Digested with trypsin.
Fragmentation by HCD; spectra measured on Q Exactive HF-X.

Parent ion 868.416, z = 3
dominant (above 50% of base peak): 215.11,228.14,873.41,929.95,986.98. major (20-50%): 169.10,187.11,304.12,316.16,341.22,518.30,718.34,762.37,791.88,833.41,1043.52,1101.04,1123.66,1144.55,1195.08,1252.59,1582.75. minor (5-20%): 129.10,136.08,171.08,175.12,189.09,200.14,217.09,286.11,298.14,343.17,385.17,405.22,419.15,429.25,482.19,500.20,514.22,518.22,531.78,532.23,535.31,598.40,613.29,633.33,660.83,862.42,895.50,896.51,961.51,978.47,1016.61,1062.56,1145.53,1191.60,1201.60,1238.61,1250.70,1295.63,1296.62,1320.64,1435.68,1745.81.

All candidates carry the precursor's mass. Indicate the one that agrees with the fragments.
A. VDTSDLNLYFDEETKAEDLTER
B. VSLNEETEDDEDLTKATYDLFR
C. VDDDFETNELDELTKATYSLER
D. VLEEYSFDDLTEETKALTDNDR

The peptide is VDTSDLNLYFDEETKAEDLTER (A). Matching the b and y ions to the spectrum gives 27 for A, 3 for B, 4 for C and 2 for D.

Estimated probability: 99%
Peak assignments: imm. Y = 136.08, internal TS-H2O = 171.08, y1 = 175.12, a2 = 187.11, internal TS = 189.09, internal KA = 200.14, b2 = 215.11, internal DT = 217.09, internal LN = 228.14, internal DTS-H2O = 286.11, b3-H2O = 298.14, internal DTS = 304.12, b3 = 316.16, internal LNL = 341.22, internal DLN = 343.17, b4-H2O = 385.17, y3 = 405.22, internal DTSD = 419.15, b5-H2O = 500.20, b5 = 518.22, y4 = 518.30, y9++ = 531.78, b6-H2O = 613.29, y5 = 633.33, y11++ = 660.83, y12++ = 718.34, y6 = 762.37, y13++ = 791.88, y7 = 833.41, precursor-H2O+++ = 862.42, y14++ = 873.41, y15++ = 929.95, y8 = 961.51, y16-NH3++ = 978.47, y16++ = 986.98, y17++ = 1043.52, y9 = 1062.56, y18++ = 1101.04, y19++ = 1144.55, y10 = 1191.60, y20++ = 1195.08, y21++ = 1252.59, y11 = 1320.64, y12 = 1435.68, y13 = 1582.75, y14 = 1745.81